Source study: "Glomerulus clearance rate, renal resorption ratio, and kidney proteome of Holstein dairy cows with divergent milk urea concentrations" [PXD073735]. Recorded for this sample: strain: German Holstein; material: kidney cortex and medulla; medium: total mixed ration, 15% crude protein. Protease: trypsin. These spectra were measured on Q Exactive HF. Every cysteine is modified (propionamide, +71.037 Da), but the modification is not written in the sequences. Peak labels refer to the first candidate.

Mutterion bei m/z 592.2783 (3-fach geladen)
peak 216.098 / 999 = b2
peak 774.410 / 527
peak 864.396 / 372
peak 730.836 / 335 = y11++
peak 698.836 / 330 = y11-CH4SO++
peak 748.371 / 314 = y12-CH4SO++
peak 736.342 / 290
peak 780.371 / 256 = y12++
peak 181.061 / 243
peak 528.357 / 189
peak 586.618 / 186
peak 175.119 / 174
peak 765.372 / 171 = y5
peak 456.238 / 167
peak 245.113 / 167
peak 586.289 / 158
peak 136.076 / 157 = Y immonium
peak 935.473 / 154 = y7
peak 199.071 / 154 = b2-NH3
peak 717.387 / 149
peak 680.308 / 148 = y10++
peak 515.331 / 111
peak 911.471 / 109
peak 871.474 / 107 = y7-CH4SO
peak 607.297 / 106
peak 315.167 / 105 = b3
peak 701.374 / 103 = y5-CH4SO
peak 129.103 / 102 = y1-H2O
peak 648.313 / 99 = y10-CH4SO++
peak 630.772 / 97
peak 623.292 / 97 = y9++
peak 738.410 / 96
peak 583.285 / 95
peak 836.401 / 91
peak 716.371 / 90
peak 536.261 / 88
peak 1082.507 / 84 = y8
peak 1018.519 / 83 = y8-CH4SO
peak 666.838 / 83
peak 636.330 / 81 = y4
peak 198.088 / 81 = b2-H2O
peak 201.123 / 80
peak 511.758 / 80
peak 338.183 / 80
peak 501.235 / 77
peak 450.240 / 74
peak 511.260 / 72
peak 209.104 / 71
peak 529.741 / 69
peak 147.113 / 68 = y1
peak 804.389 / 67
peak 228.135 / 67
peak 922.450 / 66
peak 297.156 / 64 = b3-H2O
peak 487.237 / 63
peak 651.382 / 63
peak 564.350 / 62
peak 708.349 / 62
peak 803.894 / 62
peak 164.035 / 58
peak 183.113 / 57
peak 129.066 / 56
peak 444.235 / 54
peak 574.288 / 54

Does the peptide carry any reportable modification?
Yes, oxidation on M7 and oxidation on M12.

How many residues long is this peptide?
It contains 14 residues.

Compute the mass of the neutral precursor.
M = (m/z − 1.00728) × 3 = 1773.813 Da.

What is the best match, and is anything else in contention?
SQVTNYM[Oxidation]GIEWM[Oxidation]RK [99%]

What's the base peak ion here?
m/z 216.098 is due to b2, that is, the first 2 residues (SQ), charge 1+.

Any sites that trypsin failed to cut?
Missed after R13; count 1.

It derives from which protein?
Glycine amidinotransferase, mitochondrial (GATM, Q2HJ74), residues 270 to 283; it is shared, with other genes numbering 1.